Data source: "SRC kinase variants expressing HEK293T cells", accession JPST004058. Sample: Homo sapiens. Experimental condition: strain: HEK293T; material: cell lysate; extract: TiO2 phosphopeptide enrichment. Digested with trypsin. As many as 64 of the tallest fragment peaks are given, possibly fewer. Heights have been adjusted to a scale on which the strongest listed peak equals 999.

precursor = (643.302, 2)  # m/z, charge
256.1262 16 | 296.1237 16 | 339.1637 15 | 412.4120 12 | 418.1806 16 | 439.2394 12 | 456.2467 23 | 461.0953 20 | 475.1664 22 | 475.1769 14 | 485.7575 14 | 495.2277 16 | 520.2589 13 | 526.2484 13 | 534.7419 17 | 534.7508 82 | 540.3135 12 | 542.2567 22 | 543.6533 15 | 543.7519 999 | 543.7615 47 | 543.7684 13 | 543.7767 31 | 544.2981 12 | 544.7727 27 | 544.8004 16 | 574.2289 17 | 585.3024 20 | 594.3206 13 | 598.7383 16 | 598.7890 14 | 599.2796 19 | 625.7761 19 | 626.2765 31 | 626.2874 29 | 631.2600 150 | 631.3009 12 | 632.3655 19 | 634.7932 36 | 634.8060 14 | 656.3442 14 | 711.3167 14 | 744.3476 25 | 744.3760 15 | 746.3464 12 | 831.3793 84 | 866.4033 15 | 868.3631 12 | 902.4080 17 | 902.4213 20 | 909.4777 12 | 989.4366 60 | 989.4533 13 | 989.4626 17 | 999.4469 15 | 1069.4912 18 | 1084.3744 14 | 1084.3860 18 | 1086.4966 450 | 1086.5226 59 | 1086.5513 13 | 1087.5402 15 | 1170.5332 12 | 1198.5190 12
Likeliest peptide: AQPSASLGVGY(+79.97)R
Probability: 99%
PTMs: phosphorylation on Y11
Molecular formula: C52H85N16O20P
Monoisotopic mass: 1284.5864 Da
Bond coverage: 8 of 11
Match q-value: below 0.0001
Protein: RNA-binding protein 14 (RBM14, Q96PK6)
Position in protein: 251-262
Taxon: Homo sapiens
Interpreted peaks:
456.2467 → internal PSASL
475.1664 → y3
495.2277 → y9 2+
534.7508 → y10-H2O 2+
542.2567 → b6
543.7519 → y10 2+
574.2289 → y4
594.3206 → prec-H3PO4 2+
599.2796 → y11-NH3 2+
631.2600 → y5
634.7932 → prec-NH3 2+
744.3476 → y6
831.3793 → y7
902.4080 → y8
989.4533 → y9
1069.4912 → y10-NH3
1086.4966 → y10